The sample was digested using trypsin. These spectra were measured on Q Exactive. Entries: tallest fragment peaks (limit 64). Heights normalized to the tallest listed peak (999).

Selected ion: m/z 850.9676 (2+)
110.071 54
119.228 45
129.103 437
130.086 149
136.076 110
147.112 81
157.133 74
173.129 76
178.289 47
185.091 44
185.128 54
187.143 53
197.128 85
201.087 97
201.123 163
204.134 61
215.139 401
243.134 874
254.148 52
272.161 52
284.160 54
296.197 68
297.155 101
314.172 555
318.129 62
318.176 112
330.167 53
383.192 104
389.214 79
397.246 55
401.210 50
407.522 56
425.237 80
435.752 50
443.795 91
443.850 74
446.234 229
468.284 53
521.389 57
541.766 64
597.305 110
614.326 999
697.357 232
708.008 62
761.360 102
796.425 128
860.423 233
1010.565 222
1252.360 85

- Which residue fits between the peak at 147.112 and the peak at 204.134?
  The gap equals 57.022 and corresponds to glycine (G), which has a residue mass of 57.021.

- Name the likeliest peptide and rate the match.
  LEALSITIVM(+15.99)PAGANGK
ID confidence: 0.99

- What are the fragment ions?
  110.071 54 ?
119.228 45 ?
129.103 437 y1-H2O
130.086 149 y1-NH3
136.076 110 ?
147.112 81 y1
157.133 74 int. AL-CO
173.129 76 int. LS-CO
178.289 47 ?
185.091 44 ?
185.128 54 int. AL
187.143 53 ?
197.128 85 ?
201.087 97 int. EA
201.123 163 int. LS
204.134 61 y2
215.139 401 a2
243.134 874 b2
254.148 52 int. ALS-H2O
272.161 52 int. ALS
284.160 54 ?
296.197 68 ?
297.155 101 int. PAGA
314.172 555 b3
318.129 62 ?
318.176 112 y3
330.167 53 ?
383.192 104 ?
389.214 79 y4
397.246 55 ?
401.210 50 ?
407.522 56 ?
425.237 80 ?
435.752 50 ?
443.795 91 ?
443.850 74 ?
446.234 229 y5
468.284 53 ?
521.389 57 ?
541.766 64 ?
597.305 110 y7-NH3
614.326 999 y7
697.357 232 y8-CH4SO
708.008 62 ?
761.360 102 y8
796.425 128 y9-CH4SO
860.423 233 y9
1010.565 222 y11-CH4SO
1252.360 85 ?

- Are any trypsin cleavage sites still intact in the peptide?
  None present.

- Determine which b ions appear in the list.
  b2 and b3.

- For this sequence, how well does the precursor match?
  Theory gives m/z 850.9662; the error is then +1.6 ppm.